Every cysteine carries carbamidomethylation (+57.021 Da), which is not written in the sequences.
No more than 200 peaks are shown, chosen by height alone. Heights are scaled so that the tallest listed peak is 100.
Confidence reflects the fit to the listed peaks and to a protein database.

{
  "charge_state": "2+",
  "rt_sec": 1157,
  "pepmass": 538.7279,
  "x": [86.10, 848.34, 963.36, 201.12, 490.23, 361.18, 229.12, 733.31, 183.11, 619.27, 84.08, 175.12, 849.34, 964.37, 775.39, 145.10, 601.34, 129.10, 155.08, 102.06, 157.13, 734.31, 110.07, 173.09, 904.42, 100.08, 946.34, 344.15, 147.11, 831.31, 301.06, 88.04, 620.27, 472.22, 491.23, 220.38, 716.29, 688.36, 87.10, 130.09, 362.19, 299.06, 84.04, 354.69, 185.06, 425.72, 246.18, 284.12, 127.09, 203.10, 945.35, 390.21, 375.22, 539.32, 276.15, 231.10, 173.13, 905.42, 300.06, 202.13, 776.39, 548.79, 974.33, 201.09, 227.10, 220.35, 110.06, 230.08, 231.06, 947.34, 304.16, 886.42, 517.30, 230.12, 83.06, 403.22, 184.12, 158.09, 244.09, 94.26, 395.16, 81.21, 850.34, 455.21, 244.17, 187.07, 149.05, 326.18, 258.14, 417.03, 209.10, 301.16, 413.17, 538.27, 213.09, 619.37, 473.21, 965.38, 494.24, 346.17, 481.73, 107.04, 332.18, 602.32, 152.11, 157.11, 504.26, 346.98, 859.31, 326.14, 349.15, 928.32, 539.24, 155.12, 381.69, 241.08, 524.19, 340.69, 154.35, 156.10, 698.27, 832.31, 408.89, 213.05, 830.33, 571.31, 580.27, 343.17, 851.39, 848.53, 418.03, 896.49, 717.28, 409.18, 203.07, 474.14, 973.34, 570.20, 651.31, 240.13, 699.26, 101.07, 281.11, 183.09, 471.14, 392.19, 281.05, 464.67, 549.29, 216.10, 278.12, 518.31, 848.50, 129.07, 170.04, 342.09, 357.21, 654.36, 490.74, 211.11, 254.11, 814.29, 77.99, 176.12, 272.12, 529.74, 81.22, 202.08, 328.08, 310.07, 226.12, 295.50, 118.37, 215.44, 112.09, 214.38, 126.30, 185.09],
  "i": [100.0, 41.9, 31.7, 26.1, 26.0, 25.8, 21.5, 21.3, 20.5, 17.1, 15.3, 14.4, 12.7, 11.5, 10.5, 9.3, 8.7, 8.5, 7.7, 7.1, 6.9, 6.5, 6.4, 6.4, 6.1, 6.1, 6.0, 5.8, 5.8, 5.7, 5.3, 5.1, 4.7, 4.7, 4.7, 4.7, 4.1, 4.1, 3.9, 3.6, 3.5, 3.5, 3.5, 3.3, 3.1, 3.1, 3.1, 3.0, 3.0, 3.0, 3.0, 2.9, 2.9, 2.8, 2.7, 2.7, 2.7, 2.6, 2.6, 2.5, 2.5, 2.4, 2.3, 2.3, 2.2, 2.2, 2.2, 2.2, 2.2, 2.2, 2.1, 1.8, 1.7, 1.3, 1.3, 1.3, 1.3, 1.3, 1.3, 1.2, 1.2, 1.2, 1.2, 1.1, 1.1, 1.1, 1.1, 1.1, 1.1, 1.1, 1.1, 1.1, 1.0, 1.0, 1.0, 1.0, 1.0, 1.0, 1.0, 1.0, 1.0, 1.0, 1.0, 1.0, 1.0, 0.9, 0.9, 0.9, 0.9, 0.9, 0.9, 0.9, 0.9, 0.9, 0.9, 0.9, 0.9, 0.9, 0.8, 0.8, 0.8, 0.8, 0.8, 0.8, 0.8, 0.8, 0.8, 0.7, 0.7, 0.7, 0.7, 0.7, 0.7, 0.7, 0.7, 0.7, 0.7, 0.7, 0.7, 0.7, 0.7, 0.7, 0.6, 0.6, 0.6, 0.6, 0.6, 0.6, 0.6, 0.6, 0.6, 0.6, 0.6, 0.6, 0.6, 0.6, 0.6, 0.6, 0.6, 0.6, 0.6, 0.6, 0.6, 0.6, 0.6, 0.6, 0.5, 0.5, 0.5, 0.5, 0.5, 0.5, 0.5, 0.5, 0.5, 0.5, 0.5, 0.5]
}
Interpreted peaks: 175.12 y1+ | 304.16 y2+ | 361.18 y3+ | 490.23 y4+ | 619.27 y5+ | 733.31 y6+ | 848.34 y7+ | 963.36 y8+ | 229.12 b2+ | 344.15 b3+ | 157.11 y1-H2O+ | 158.09 y1-NH3+ | 343.17 y3-H2O+ | 472.22 y4-H2O+ | 830.33 y7-H2O+ | 831.31 y7-NH3+ | 945.35 y8-H2O+ | 946.34 y8-NH3+ | 211.11 b2-H2O+ | 326.14 b3-H2O+ | 570.20 b5-NH3+ | 201.12 a2+ | 187.07 EG internal | 203.07 DD-CO internal | 216.10 NE-CO internal | 230.08 DN internal | 231.06 DD internal | 244.09 NE internal | 84.04 immonium E-H2O | 86.10 immonium L/I | 88.04 immonium D | 102.06 immonium E | 112.09 immonium R-NH3 | 87.10 immonium L/I 13C | 176.12 y1+ 13C | 202.13 a2+ 13C | 230.12 b2+ 13C | 362.19 y3+ 13C | 491.23 y4+ 13C | 620.27 y5+ 13C | 734.31 y6+ 13C | 832.31 y7-NH3+ 13C | 849.34 y7+ 13C | 850.34 y7+ 13C2 | 947.34 y8-NH3+ 13C | 964.37 y8+ 13C | 965.38 y8+ 13C2
Best candidate: LDDNEEGER
Probability: 99%
Modifications: none
Calculated mass: 1075.4418 Da
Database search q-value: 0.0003
Probably co-isolated: ATESSPEVEK (2+, m/z 538.76): 147.11 y1+ | 173.09 b2+ | 276.15 y2+ | 375.22 y3+ | 504.26 y4+ | 688.36 y6+ | 775.39 y7+ | 904.42 y8+

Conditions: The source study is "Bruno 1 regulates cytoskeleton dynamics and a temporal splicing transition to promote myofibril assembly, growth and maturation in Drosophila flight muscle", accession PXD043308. Sample origin: Drosophila melanogaster. Proteolysis was carried out with trypsin. Spectra from Q Exactive HF, fragmentation method HCD.